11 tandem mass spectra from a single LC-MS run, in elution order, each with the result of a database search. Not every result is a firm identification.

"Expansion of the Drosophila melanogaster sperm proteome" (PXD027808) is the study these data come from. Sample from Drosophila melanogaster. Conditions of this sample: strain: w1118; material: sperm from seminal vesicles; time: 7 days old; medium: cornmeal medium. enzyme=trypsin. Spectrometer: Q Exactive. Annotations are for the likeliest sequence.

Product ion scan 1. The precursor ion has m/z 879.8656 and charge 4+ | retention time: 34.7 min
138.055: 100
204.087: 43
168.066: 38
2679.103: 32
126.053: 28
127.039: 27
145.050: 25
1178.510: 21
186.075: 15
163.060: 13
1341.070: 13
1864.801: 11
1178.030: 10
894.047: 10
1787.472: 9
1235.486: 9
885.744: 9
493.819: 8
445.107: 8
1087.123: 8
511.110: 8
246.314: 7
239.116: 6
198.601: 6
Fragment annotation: no ion series assigned
Peptide: unassigned

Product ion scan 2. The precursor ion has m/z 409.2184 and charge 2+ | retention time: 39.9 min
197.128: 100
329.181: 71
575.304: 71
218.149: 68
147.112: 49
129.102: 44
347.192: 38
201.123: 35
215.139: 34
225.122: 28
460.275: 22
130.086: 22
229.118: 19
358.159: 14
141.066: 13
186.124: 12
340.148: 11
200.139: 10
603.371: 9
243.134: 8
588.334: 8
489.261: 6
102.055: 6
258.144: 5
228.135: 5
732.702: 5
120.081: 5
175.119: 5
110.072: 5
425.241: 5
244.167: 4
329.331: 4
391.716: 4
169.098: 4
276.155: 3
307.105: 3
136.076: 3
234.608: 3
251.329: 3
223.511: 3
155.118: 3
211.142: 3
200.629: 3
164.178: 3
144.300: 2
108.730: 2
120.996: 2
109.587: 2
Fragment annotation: {"147.11": "y1", "218.15": "y2", "347.19": "y3", "460.28": "y4", "575.30": "y5", "243.13": "b2", "358.16": "b3", "129.10": "y1-H2O", "130.09": "y1-NH3", "200.14": "y2-H2O", "201.12": "y2-NH3", "329.18": "y3-H2O", "225.12": "b2-H2O", "340.15": "b3-H2O", "102.06": "a1", "215.14": "a2", "229.12": "internal-LD"}
Peptide: ELDIEAK
P(correct): 0.90
PTMs: none
Elemental formula: C35H60N8O14
Calculated mass: 816.4229 Da
Source protein: Male fertility factor kl3 (kl-3, A8Y5B7)
Residues: 1513-1519

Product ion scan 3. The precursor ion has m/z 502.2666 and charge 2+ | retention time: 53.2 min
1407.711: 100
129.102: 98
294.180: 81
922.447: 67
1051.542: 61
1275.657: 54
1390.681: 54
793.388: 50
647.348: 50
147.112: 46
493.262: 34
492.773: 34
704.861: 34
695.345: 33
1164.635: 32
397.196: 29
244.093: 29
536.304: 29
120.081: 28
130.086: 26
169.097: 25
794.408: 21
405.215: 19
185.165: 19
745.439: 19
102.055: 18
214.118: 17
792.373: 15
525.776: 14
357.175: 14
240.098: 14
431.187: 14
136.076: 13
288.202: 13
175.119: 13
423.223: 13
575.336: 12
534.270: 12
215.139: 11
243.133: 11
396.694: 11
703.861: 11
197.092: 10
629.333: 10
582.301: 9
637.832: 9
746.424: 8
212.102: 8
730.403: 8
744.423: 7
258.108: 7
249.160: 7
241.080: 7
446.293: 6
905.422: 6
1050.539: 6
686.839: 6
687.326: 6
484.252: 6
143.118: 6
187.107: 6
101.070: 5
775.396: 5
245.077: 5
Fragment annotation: {"175.12": "y1", "534.27": "y4", "647.35": "y5", "746.42": "y6", "258.11": "b2", "357.18": "b3", "240.10": "b2-H2O", "241.08": "b2-NH3", "101.07": "a1", "493.26": "p-H2O^2", "102.06": "imm E"}
Peptide: QEVLEMVR
P(correct): 0.90
PTMs: none
Elemental formula: C42H74N12O14S
Calculated mass: 1002.5168 Da
Source protein: Dynein heavy chain at 62B (Dhc62B, Q7KVA7)
Residues: 2369-2376
Probably co-isolated: VNELKEEQLEFK (3+), giving y1 147.11, b2 214.12, y2 294.18, y3 423.22, y4 536.30, y7 922.45, y8 1050.54

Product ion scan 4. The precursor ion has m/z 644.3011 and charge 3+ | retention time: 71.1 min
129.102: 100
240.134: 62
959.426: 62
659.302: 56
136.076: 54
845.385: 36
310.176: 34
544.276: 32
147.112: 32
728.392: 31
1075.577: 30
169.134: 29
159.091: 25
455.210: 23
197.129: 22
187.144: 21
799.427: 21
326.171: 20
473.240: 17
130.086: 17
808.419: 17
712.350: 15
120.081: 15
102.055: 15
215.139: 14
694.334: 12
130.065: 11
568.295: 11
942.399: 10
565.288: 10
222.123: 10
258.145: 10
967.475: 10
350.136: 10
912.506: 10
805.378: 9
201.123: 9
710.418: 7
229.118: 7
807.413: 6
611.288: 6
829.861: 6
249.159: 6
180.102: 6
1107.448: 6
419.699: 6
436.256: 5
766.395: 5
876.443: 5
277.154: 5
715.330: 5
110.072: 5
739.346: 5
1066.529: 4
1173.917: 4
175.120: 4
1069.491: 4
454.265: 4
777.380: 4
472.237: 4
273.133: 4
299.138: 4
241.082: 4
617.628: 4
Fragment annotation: {"147.11": "y1", "310.18": "y2", "473.24": "y3", "544.28": "y4", "659.30": "y5", "845.39": "y6", "959.43": "y7", "258.15": "b2", "454.27": "b4", "712.35": "b6", "129.10": "y1-H2O", "130.09": "y1-NH3", "942.40": "y7-NH3", "240.13": "b2-H2O", "436.26": "b4-H2O", "694.33": "b6-H2O", "1069.49": "b9-NH3", "102.06": "a1", "169.13": "internal-PV-CO", "197.13": "internal-PV", "201.12": "internal-VE-CO", "229.12": "internal-VE", "326.17": "internal-PVE", "350.14": "internal-DAY", "455.21": "internal-PVEE", "568.30": "internal-PVEEL", "715.33": "internal-PVEELM(+15.99)", "136.08": "imm Y", "159.09": "imm W"}
Peptide: EKPVEELM(+15.99)NWDAYYK
P(correct): 0.99
PTMs: oxidation on M8
Elemental formula: C88H127N19O28S
Calculated mass: 1929.8819 Da

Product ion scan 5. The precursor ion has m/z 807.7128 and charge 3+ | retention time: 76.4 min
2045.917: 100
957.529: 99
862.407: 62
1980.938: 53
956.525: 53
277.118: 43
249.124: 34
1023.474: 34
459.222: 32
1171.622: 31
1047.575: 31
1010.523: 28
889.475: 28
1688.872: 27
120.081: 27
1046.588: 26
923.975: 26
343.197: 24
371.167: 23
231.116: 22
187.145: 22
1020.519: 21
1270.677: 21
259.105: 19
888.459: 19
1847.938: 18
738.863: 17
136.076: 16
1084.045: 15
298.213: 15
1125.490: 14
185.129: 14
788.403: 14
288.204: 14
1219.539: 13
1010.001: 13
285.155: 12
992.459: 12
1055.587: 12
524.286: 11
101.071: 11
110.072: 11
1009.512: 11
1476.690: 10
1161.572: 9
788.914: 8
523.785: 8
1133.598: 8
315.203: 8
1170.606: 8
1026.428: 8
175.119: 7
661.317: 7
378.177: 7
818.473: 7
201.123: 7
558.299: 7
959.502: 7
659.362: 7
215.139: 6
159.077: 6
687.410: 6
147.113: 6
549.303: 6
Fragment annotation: {"175.12": "y1", "1020.52": "y9", "1133.60": "y10", "1270.68": "y11", "2045.92": "y17", "1023.47": "y17^2", "277.12": "b2", "888.46": "y8-NH3", "558.30": "y10-H2O^2", "259.11": "b2-H2O", "249.12": "a2", "101.07": "imm Q", "110.07": "imm H", "120.08": "imm F"}
Peptide: EFVPC(+57.02)GQWM(+15.99)HIDATNVMITR
P(correct): 0.90
PTMs: carbamidomethylation on C5 and oxidation on M9
Elemental formula: C105H161N29O31S3
Calculated mass: 2420.1075 Da
Source protein: Cytosol aminopeptidase (S-Lap2, Q9VSM7)
Residues: 496-515

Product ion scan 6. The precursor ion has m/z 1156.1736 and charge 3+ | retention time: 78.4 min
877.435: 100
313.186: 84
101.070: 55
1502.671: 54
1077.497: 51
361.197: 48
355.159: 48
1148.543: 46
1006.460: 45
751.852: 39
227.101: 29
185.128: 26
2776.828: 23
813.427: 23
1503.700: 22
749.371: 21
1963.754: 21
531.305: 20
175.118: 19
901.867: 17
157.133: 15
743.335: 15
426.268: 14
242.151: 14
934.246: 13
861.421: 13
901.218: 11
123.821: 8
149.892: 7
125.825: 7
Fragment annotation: {"175.12": "y1", "361.20": "y2", "531.31": "y4", "749.37": "y6", "877.44": "y8", "1006.46": "y9", "1077.50": "y10", "1148.54": "y11", "751.85": "y14^2", "185.13": "b2", "313.19": "b3", "426.27": "b4", "813.43": "y8-CH4SO", "743.34": "y14-NH3^2", "157.13": "a2", "227.10": "internal-PE", "242.15": "internal-LQ", "355.16": "internal-PEQ", "101.07": "imm Q"}
Peptide: ALQLQGC(+57.02)TTC(+57.02)HVDGMEYPEQAAEGAAM(+15.99)AVWR
P(correct): 0.90
PTMs: carbamidomethylation on C7, carbamidomethylation on C10 and oxidation on M27
Elemental formula: C145H224N42O49S4
Calculated mass: 3465.5210 Da
Source protein: Cytosol aminopeptidase (S-Lap8, Q7K5K9)
Residues: 146-176

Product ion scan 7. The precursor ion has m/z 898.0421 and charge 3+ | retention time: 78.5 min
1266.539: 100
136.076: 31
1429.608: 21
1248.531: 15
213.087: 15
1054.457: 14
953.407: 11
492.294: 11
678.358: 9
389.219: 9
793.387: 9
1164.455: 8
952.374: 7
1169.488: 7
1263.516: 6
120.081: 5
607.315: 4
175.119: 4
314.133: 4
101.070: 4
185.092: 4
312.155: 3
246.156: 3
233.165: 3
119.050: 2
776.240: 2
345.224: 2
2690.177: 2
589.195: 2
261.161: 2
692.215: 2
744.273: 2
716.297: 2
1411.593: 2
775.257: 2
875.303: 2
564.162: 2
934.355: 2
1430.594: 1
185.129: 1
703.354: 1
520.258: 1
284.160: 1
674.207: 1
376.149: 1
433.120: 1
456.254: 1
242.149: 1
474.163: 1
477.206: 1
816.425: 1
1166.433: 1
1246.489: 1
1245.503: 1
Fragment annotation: {"175.12": "y1", "246.16": "y2", "345.22": "y3", "492.29": "y4", "607.32": "y5", "678.36": "y6", "793.39": "y7", "953.41": "y8", "477.21": "y8^2", "1054.46": "y9", "1169.49": "y10", "1266.54": "y11", "1429.61": "y12", "261.16": "b2", "389.22": "b3", "520.26": "b4", "952.37": "b8", "1164.46": "b10", "1263.52": "b11", "1248.53": "y11-H2O", "1411.59": "y12-H2O", "934.36": "b8-H2O", "1245.50": "b11-H2O", "1246.49": "b11-NH3", "233.17": "a2", "185.09": "internal-DP-CO", "213.09": "internal-DP", "242.15": "internal-LQ", "312.16": "internal-PDV", "314.13": "internal-PDT", "376.15": "internal-YPD", "433.12": "internal-SDDD", "474.16": "internal-PDTC(+57.02)", "589.20": "internal-PDTC(+57.02)D", "101.07": "imm Q", "120.08": "imm F", "136.08": "imm Y"}
Peptide: FLQMSDDDPDVYPDTC(+57.02)DADFVAR
P(correct): 0.99
PTMs: carbamidomethylation on C16
Elemental formula: C115H166N28O43S2
Calculated mass: 2691.1105 Da

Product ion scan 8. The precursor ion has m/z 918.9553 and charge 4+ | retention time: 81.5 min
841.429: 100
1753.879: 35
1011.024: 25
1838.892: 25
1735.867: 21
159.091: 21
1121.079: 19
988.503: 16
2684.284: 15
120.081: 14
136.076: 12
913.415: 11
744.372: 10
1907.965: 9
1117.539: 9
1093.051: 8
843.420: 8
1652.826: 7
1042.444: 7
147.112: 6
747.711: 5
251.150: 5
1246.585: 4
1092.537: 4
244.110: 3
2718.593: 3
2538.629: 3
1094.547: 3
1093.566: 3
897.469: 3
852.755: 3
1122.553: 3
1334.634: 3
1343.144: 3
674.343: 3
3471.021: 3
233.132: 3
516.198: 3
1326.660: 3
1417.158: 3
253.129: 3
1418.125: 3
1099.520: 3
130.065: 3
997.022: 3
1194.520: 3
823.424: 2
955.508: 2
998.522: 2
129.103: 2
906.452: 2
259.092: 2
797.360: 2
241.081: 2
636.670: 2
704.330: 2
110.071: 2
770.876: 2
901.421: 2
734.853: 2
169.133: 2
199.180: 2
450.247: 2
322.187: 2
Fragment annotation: {"147.11": "y1", "744.37": "y6", "841.43": "y7", "988.50": "y8", "1117.54": "y9", "1246.59": "y10", "516.20": "b4", "1652.83": "b15", "1753.88": "b16", "1907.97": "b18", "636.67": "b18^3", "1011.02": "b19^2", "674.34": "b19^3", "1092.54": "b20^2", "1121.08": "b21^2", "747.71": "b21^3", "852.76": "b23^3", "1343.14": "b24^2", "129.10": "y1-H2O", "823.42": "y7-H2O", "1099.52": "y9-H2O", "1735.87": "b16-H2O", "1334.63": "b24-NH3^2", "241.08": "internal-EE-H2O", "251.15": "internal-HI", "259.09": "internal-EE", "322.19": "internal-AHI", "110.07": "imm H", "120.08": "imm F", "136.08": "imm Y", "159.09": "imm W"}
Peptide: DREDKPPPAHIGPELTPGIYGWEEFPPEELEK
P(correct): 0.90
PTMs: none
Elemental formula: C168H246N40O53
Calculated mass: 3671.7784 Da
Source protein: GH13165p (Rsph4a, Q9W1D3)
Residues: 296-327

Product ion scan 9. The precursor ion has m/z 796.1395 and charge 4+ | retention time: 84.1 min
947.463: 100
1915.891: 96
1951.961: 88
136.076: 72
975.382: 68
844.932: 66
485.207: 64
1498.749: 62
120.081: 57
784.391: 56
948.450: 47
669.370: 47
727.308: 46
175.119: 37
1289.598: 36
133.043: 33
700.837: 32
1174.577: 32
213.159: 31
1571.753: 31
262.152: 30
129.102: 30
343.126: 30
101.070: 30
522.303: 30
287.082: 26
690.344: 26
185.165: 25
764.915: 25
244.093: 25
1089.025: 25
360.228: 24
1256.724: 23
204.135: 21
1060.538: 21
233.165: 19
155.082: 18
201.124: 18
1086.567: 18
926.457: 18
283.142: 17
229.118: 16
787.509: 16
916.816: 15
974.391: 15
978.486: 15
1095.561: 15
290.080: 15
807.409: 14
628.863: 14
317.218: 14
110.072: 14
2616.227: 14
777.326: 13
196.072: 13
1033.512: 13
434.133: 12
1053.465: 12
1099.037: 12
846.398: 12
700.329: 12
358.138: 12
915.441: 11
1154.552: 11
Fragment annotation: {"204.14": "y2", "317.22": "y3", "787.51": "y7", "1256.72": "y11", "628.86": "y11^2", "764.92": "y14^2", "844.93": "y15^2", "926.46": "y16^2", "916.82": "y24^3", "434.13": "b4", "727.31": "b7", "129.10": "y1-H2O", "287.08": "b3-H2O", "120.08": "imm F", "133.04": "imm C(cam)", "136.08": "imm Y"}
Peptide: GSC(+57.02)EPPVLM(+15.99)EITYC(+57.02)GTNPEDKPILFLGK
P(correct): 0.90
PTMs: carbamidomethylation on C3, oxidation on M9 and carbamidomethylation on C14
Elemental formula: C140H221N33O45S3
Calculated mass: 3180.5181 Da
Source protein: Cytosol aminopeptidase (S-Lap4, Q95R35)
Residues: 255-282

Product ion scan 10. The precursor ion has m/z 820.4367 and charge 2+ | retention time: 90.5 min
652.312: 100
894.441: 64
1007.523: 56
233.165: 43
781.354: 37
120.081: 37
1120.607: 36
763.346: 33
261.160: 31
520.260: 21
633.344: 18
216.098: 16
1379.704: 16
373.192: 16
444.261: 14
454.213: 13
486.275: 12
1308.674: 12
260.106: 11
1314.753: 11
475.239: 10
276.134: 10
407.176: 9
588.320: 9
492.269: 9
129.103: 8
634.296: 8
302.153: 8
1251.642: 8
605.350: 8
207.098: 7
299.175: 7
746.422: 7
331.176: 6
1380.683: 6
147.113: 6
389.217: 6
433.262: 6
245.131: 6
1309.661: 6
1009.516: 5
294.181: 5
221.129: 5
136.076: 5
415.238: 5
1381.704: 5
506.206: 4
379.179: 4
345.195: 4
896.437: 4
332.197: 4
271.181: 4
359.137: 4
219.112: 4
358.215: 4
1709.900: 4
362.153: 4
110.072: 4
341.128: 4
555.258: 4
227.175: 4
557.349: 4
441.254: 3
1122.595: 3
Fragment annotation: {"147.11": "y1", "294.18": "y2", "454.21": "y3", "555.26": "y4", "652.31": "y5", "781.35": "y6", "894.44": "y7", "1007.52": "y8", "1120.61": "y9", "1251.64": "y10", "1308.67": "y11", "1379.70": "y12", "261.16": "b2", "332.20": "b3", "389.22": "b4", "520.26": "b5", "633.34": "b6", "746.42": "b7", "129.10": "y1-H2O", "634.30": "y5-H2O", "763.35": "y6-H2O", "233.17": "a2", "605.35": "a6", "219.11": "internal-FA", "227.18": "internal-LL", "245.13": "internal-ML", "260.11": "internal-AGM", "276.13": "internal-FAG", "302.15": "internal-GML", "341.13": "internal-PTC(+57.02)-H2O", "358.22": "internal-MLL", "359.14": "internal-PTC(+57.02)", "373.19": "internal-AGML", "407.18": "internal-FAGM", "415.24": "internal-GMLL", "506.21": "internal-PTC(+57.02)F", "120.08": "imm F"}
Peptide: IFAGMLLIEPTC(+57.02)FK
P(correct): 0.99
PTMs: carbamidomethylation on C12
Elemental formula: C77H122N16O19S2
Calculated mass: 1638.8514 Da

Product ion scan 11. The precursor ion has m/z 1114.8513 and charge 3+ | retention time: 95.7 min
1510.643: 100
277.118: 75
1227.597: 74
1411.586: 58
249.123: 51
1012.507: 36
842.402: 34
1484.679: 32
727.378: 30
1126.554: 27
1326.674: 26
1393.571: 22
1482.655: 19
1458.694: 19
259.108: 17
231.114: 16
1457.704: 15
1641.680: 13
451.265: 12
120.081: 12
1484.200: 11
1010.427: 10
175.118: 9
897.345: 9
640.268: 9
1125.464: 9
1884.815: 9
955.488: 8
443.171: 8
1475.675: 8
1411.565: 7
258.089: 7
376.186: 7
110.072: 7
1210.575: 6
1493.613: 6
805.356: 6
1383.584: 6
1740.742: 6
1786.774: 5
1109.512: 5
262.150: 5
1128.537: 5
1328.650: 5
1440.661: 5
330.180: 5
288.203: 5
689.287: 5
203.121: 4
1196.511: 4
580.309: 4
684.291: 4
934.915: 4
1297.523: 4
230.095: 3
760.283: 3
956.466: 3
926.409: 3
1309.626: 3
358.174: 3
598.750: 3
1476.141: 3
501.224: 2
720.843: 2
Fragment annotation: {"175.12": "y1", "288.20": "y2", "451.27": "y3", "580.31": "y4", "727.38": "y5", "842.40": "y6", "955.49": "y7", "1012.51": "y8", "1126.55": "y9", "1227.60": "y10", "1326.67": "y11", "1457.70": "y12", "277.12": "b2", "376.19": "b3", "1786.77": "b15", "1210.58": "y10-NH3", "720.84": "y12-NH3^2", "1475.68": "y25-NH3^2", "259.11": "b2-H2O", "358.17": "b3-H2O", "934.92": "b16-NH3^2", "249.12": "a2", "203.12": "internal-VM-CO", "230.10": "internal-PC(+57.02)-CO", "231.11": "internal-VM", "258.09": "internal-PC(+57.02)", "443.17": "internal-PC(+57.02)GQ", "110.07": "imm H", "120.08": "imm F"}
Peptide: EFVPC(+57.02)GQWMHIDATNVMVTNGIDFEYLR
P(correct): 0.99
PTMs: carbamidomethylation on C5
Elemental formula: C149H220N38O44S3
Calculated mass: 3341.5308 Da
Source protein: Cytosol aminopeptidase (S-Lap1, Q9VSM6)
Residues: 499-526